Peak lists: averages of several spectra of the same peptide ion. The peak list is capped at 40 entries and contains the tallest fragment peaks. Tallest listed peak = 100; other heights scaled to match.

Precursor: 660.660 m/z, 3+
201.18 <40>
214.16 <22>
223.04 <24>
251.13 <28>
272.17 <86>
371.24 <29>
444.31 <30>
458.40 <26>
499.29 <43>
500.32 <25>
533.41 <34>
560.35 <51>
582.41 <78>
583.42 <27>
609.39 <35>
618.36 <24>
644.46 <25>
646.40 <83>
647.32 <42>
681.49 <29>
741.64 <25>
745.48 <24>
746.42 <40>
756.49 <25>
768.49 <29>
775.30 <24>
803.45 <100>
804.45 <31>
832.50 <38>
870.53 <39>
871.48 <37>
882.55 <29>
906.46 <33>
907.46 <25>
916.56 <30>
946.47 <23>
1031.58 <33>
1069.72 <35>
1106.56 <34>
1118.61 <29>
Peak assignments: y2 +PR 272.17, y3 +V 371.24, y4 +Q 499.29, y5 +M(ox) 646.40, y6 +V 745.48, y7 +S 832.50, y8 +N 946.47, b5 609.39, b6 +F 756.49, b10++ 618.36, b12++ +VM(ox) 741.64, y5 isotope 647.32
Ranked matches:
1. KL(+6)MTEFN(deam)YNSVM(ox)QVPR, probability 90%
2. KL(+6)MTEFNYN(deam)SVM(ox)QVPR, probability 10%
PTMs: a heavy SILAC label on L2, deamidation on N7 and oxidation on M12
Chemical formula: C80[13C]6H136N22O27S2
Theoretical neutral mass: 1978.9588 Da
Backbone bonds with an ion: 9 of 15
Protein match: Large ribosomal subunit protein uL5 (rplE, P62399)
Residues the ladder does not order: K1-E5, N7-Y8, P15-R16

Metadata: In terms of species, the sample is from Escherichia coli. Fragmentation used: HCD. MS2 resolution: low (0.5 m/z tolerance).